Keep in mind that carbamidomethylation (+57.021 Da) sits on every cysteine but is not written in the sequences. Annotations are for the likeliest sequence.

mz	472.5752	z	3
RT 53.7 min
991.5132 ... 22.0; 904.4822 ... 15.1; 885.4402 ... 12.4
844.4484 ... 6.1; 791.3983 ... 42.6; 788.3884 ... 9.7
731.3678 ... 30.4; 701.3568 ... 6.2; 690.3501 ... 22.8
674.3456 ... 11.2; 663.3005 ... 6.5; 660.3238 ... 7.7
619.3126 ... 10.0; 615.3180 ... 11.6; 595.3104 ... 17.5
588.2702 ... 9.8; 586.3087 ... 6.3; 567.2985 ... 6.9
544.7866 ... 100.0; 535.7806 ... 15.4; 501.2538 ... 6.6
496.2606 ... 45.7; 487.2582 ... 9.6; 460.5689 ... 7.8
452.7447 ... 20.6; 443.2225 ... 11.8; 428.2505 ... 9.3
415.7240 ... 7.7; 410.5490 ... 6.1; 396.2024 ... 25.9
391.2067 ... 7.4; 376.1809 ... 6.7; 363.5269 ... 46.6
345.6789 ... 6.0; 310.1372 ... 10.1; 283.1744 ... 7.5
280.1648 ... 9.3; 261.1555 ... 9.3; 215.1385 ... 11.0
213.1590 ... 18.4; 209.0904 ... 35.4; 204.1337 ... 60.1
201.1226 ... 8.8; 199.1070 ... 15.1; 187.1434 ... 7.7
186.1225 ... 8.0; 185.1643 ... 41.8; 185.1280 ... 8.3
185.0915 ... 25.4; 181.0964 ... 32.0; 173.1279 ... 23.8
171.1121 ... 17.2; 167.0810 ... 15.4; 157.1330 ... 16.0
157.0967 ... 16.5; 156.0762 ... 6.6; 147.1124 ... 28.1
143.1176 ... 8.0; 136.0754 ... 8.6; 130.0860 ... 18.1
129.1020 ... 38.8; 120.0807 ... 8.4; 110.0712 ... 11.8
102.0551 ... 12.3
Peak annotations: y1 at 147.1124, y2 at 204.1337, y4 at 376.1809, y6 at 619.3126, y7 at 690.3501, y7^2 at 345.6789, y8 at 791.3983, y8^2 at 396.2024, y9 at 904.4822, y9^2 at 452.7447, y10 at 991.5132, y10^2 at 496.2606, y11^2 at 544.7866, y11^3 at 363.5269, y12^2 at 595.3104, y1-H2O at 129.1020, y1-NH3 at 130.0860, y2-H2O at 186.1225, y10-H2O^2 at 487.2582, y11-H2O^2 at 535.7806, y12-H2O^2 at 586.3087, b2-H2O at 209.0904, b3-H2O at 310.1372, a1 at 102.0551, a2 at 199.1070, internal-PS-CO at 157.0967, internal-PS-H2O at 167.0810, internal-SL-CO at 173.1279, internal-PS at 185.0915, internal-LT-CO at 187.1434, internal-SL at 201.1226, internal-LT at 215.1385
Best match: EPTPSLTASRGDGK (confidence 99%)
Elemental formula: C58H98N18O23; Monoisotopic mass: 1414.7052 Da; Explained intensity: 66%; Bond coverage: 10 of 13; Protein match: Uncharacterized protein MISP3 (MISP3, Q96FF7); Location: 183-196; Order taken from the database: E1-P2, S9-R10, G11-D12

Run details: Sample source (organism): Homo sapiens. Recorded for this sample: material: colorectal tissue, microdissected cells (FFPE); clinical group: normal mucosa. The enzyme used for digestion was trypsin. Fragmentation = HCD.